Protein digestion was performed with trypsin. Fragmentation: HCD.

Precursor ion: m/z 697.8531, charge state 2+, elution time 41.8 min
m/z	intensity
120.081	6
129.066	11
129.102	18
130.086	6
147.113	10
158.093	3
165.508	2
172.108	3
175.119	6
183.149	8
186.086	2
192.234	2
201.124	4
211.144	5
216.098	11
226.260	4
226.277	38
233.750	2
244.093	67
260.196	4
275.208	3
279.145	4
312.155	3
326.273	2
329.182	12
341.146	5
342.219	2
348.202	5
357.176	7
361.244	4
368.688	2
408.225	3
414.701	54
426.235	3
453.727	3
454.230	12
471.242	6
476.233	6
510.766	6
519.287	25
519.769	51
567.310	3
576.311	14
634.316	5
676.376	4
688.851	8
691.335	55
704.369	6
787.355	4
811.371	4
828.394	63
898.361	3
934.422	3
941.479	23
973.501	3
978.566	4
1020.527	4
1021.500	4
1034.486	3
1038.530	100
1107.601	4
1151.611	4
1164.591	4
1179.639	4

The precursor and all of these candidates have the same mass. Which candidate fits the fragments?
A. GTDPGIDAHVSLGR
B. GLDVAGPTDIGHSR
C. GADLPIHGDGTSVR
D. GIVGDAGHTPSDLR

C, GADLPIHGDGTSVR. The counts of b and y ions that match are 1 for A, 1 for B, 19 for C and 1 for D.

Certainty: 99%
Peak assignments:
b2: 129.066
y1-17: 158.093
y1: 175.119
int. LP-28: 183.149
int. LP: 211.144
a3: 216.098
b3: 244.093
a4: 329.182
int. PIH: 348.202
b4: 357.176
y8^2: 414.701
a5: 426.235
b5: 454.230
y9^2: 471.242
y10-18^2: 510.766
y5: 519.287
y10^2: 519.769
b6: 567.310
y11^2: 576.311
y6: 634.316
a7: 676.376
precursor-18^2: 688.851
y7: 691.335
b7: 704.369
y8-17: 811.371
y8: 828.394
y9: 941.479
y10-18: 1020.527
y10-17: 1021.500
b11: 1034.486
y10: 1038.530
y11: 1151.611